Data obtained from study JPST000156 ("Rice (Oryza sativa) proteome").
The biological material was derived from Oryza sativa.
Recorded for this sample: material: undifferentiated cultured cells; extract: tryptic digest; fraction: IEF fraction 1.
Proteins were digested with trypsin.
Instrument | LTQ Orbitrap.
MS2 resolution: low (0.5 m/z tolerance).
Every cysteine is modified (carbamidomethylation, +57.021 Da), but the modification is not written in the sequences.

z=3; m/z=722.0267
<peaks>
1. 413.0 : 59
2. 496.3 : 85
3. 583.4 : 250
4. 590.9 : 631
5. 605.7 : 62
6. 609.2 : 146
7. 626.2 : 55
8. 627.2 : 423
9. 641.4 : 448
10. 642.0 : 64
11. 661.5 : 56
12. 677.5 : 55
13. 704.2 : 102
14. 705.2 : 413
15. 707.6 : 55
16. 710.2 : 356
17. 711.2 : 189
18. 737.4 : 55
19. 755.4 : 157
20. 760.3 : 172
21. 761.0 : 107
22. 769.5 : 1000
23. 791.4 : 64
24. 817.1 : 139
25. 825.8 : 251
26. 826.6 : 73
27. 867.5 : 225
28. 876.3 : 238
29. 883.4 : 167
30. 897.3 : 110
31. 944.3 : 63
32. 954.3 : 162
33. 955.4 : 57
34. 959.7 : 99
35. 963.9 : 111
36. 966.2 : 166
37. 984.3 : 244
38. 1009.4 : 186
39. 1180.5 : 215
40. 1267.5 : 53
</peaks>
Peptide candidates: {"LDALTLQQTPEGWQYCLK": "confident"}
Molecular formula: C97H150N24O30S; Monoisotopic mass: 2163.0670 Da; Error: -4.0 ppm; Backbone bonds with an ion: 10 of 17; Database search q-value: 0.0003
Annotation:
ion	m/z
y4	583.4
y6	897.3
y7	954.3
y9	1180.5
y9++	590.9
y10++	641.4
y11++	705.2
y12++	769.5
y13++	825.8
y14++	876.3
b4	413.0
b6	627.2
b7	755.4
b8	883.4
b11++	605.7
b12	1267.5
b14++	791.4
b17++	1009.4
y12-H2O++	760.3
y14-H2O++	867.5
y16-H2O++	959.7
b6-H2O	609.2
b7-H2O	737.4
y7 isotope	955.4